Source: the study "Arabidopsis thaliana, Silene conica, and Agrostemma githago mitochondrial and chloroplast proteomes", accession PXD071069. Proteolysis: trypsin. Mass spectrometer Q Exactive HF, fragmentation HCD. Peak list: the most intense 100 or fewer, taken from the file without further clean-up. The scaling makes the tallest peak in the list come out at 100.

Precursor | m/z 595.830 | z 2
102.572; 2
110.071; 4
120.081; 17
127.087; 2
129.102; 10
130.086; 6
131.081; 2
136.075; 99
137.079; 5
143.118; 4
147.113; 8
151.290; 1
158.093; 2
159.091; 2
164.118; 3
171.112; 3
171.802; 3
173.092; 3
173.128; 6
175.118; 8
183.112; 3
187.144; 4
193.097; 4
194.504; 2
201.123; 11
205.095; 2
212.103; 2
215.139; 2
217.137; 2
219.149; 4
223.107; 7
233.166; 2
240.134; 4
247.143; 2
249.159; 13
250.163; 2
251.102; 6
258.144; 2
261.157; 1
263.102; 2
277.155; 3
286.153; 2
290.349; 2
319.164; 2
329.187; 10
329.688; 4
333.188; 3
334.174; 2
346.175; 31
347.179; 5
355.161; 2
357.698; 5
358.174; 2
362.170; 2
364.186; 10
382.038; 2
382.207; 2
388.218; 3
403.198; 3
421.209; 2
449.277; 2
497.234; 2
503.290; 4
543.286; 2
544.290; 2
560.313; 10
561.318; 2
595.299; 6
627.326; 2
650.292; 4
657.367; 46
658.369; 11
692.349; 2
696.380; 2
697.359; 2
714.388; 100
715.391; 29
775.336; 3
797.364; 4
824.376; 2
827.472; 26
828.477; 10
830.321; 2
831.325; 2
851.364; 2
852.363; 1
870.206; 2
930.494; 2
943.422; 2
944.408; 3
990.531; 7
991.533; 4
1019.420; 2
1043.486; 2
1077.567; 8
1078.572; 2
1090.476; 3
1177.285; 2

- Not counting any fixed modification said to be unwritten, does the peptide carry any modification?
  No modification to report.

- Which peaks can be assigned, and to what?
  m/z 714.388: y8+
m/z 136.075: imm Y
m/z 657.367: y7+
m/z 346.175: b3-H2O+
m/z 715.391: y8+ 13C
m/z 827.472: y9+
m/z 249.159: internal-YL-CO
m/z 658.369: y7+ 13C
m/z 201.123: b2+
m/z 364.186: b3+
m/z 329.187: y7++
m/z 828.477: y9+ 13C
m/z 560.313: y6+
m/z 175.118: y1+
m/z 1077.567: y11+
m/z 990.531: y10+
m/z 223.107: internal-SY-CO
m/z 173.128: a2+
m/z 251.102: internal-SY
m/z 137.079: imm Y 13C
m/z 347.179: b3-H2O+ 13C
m/z 357.698: y8++
m/z 187.144: internal-LT-CO
m/z 503.290: y5+
m/z 991.533: y10+ 13C
m/z 329.688: y7++ 13C
m/z 143.118: internal-LG-CO
m/z 183.112: b2-H2O+
m/z 333.188: y3+
m/z 277.155: internal-YL
m/z 171.112: internal-LG
m/z 212.103: internal-GPG
m/z 334.174: internal-YLG
m/z 696.380: y8-H2O+
m/z 1078.572: y11+ 13C
m/z 543.286: y6-NH3+
m/z 215.139: internal-LT
m/z 561.318: y6+ 13C
m/z 697.359: y8-NH3+
m/z 158.093: y1-NH3+
m/z 421.209: internal-SYLG
m/z 250.163: internal-YL-CO 13C

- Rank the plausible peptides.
  LSYLGPGGLTGR, probability 0.99

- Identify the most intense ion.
  The ion observed at m/z 714.388 is y8+. It represents the last 8 residues (GPGGLTGR), charge 1+.

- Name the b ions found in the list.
  b2 and b3.

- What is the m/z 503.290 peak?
  The m/z 503.290 peak is y5+, meaning the last 5 residues (GLTGR), charge 1+.